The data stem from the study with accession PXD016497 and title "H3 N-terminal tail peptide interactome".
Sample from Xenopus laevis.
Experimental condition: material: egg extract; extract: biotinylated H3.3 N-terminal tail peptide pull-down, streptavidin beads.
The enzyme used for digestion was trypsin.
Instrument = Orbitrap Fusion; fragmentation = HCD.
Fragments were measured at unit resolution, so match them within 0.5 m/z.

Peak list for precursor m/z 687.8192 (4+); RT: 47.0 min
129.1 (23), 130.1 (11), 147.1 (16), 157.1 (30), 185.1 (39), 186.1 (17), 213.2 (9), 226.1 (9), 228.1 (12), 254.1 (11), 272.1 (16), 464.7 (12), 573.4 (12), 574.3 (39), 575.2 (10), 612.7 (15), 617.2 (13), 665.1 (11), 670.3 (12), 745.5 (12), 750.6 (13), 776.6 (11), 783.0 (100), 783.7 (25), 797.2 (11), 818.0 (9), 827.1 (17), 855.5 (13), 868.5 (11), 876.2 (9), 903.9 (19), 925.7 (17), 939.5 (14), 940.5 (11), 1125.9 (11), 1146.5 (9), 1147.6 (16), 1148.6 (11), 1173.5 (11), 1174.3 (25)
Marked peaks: [(129.1, "y1-H2O"), (147.1, "y1"), (157.1, "a2"), (185.1, "b2"), (254.1, "b3-H2O"), (272.1, "b3"), (797.2, "y19²⁺"), (818.0, "b21-H2O²⁺"), (827.1, "b21²⁺"), (868.5, "y21²⁺"), (903.9, "y22²⁺"), (939.5, "y23²⁺"), (1173.5, "y29²⁺")]
Candidate: LASMPSGGAVAAAAGGGSAAPAAGGSAAPAEEK with a calcium ion in place of two protons (+37.947 Da); the site is not settled
P(correct): 40%
Alternatives: anything else - 60%
Observed mass: 2747.248 Da